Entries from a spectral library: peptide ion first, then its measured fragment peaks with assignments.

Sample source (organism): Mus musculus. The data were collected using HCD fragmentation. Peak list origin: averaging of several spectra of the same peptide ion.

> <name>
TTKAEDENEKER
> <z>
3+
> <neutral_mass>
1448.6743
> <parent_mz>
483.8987
102.055:11 imm. E
104.039:5
112.076:6
112.086:5 imm. R-NH3
127.050:5
129.102:100
130.086:41
137.921:5
157.096:9 b3-H2O^2+
173.091:8
175.107:22 a2
175.119:27 y1
188.071:11
203.102:8 b2
204.960:5
238.081:5
263.397:5
264.992:5
304.159:10 y2
315.090:6
432.255:34 y3
545.251:6
561.299:10 y4
567.249:6
675.343:7 y5
804.375:8 y6
843.228:6
919.411:11 y7
1048.434:9
1119.497:9 y9
1141.285:6
$$$$
Certainty: 0.99

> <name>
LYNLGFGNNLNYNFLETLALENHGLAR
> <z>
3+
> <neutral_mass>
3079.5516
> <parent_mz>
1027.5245
228.134:25 NL internal
249.160:46 a2
277.155:35 b2
278.114:33 YN internal
285.158:22 NLG internal
391.198:98 b3
416.264:31 y4
553.328:21 y5
667.368:44 y6
691.342:20 b6-NH3
759.377:12
796.409:61 y7
799.406:12
823.396:14
849.439:15 y15^2+
909.494:57 y8
920.453:12
930.976:13 y16^2+
943.506:22
944.479:15
977.455:12
979.487:12 y17-NH3^2+
980.528:100 y9
988.002:17 y17^2+
988.517:35 y17^2+ isotope
994.496:12
998.527:13
1001.539:15
1006.459:12
1044.552:23 y18^2+
1045.041:18 y18^2+ isotope
1093.615:49 y10
1101.556:13 y19^2+
1102.550:14
1145.597:18
1150.581:14
1158.585:17 y20^2+
1177.613:12 y11-NH3
1178.586:17 y21-NH3^2+
1187.105:45 y21^2+
1194.661:55 y11
1196.637:17
1252.607:14
1260.639:22 y22^2+
1261.651:25
1264.632:13
1269.655:16
1280.647:27 y23-NH3^2+
1281.124:20
1289.161:32 y23^2+
1289.655:70 y23^2+ isotope
1323.704:53 y12
1333.663:12
1345.679:13 y24^2+
1355.658:12
1405.757:18
1436.797:59 y13
1481.728:13
1583.847:28 y14
1584.879:23
1697.918:26 y15
1860.945:13 y16
1975.046:19 y17
1975.998:18
$$$$
Certainty: 0.99

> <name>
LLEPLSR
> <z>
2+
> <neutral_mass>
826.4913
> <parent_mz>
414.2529
69.070:4
70.066:6 imm. P
86.097:100 imm. L/I
115.087:1
116.071:1
158.092:3 y1-NH3
173.128:3
175.119:11 y1
185.092:1
199.180:36 a2
215.138:1
227.176:8 b2
228.170:1
280.165:1
340.197:1
375.232:1 y3
454.275:1 y4-H2O
455.261:4 y4-NH3
472.288:31 y4
583.318:4 y5-H2O
584.308:1 y5-NH3
601.330:16 y5
714.409:5 y6
$$$$
Certainty: 0.99

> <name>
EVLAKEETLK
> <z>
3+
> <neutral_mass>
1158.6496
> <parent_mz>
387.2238
84.044:27 imm. E-H2O
84.081:28 imm. K-NH3
86.096:100 imm. L/I
97.725:2
102.055:26 a1
110.071:9
120.080:3
129.065:3
129.102:35 y1-H2O
130.049:5
130.085:24 y1-NH3
136.075:3
141.064:2
147.112:33 y1
151.086:2
157.132:3
175.118:5
186.122:12
187.143:5 TL-CO internal
215.138:4 TL internal
243.132:4
260.196:9 y2
281.195:5
297.155:4
299.206:4
342.129:4
359.687:3
361.243:4 y3
399.222:3
410.238:4
428.249:5
472.272:4 y4-H2O
490.282:4 y4
601.320:3 y5-H2O
616.294:3
619.325:4 y5
936.987:3
$$$$
Certainty: 0.98